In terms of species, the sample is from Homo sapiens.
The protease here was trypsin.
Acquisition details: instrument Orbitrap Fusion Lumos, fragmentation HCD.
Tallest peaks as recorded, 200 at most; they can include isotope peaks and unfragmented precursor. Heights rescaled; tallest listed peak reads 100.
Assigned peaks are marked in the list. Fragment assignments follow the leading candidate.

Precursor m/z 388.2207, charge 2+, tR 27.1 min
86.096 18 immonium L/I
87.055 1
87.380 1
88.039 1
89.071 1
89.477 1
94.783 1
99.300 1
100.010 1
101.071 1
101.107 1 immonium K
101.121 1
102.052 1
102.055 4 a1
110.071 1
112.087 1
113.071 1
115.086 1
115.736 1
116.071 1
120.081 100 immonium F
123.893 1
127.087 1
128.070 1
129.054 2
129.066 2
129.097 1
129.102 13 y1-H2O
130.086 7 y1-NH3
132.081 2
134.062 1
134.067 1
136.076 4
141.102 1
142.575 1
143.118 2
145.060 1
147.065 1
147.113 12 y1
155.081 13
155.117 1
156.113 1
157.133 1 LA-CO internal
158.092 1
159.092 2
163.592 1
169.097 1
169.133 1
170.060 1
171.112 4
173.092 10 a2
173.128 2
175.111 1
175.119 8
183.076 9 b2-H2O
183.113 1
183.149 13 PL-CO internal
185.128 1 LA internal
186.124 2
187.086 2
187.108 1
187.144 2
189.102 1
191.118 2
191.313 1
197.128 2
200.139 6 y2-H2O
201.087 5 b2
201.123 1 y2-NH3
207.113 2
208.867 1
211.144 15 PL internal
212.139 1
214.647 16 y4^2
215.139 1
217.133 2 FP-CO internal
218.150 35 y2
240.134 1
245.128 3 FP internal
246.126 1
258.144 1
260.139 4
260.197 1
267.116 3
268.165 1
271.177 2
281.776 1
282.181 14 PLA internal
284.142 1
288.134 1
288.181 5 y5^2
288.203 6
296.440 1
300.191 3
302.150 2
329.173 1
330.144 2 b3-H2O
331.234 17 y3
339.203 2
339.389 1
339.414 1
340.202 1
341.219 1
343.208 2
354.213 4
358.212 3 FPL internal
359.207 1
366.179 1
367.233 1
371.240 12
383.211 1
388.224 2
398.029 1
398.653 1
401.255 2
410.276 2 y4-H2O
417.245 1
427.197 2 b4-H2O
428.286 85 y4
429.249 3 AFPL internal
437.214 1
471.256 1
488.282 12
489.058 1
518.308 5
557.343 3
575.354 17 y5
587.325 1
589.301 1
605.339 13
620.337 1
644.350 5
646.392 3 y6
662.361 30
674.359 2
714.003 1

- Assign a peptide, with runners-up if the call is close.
  EAFPLAK - near certain

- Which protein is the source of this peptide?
  DNA-binding protein RFX5 (RFX5, P48382), residues 576 to 582.

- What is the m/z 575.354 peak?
  The peak at m/z 575.354 is assigned to y5, which represents the last 5 residues (FPLAK), charge 1+.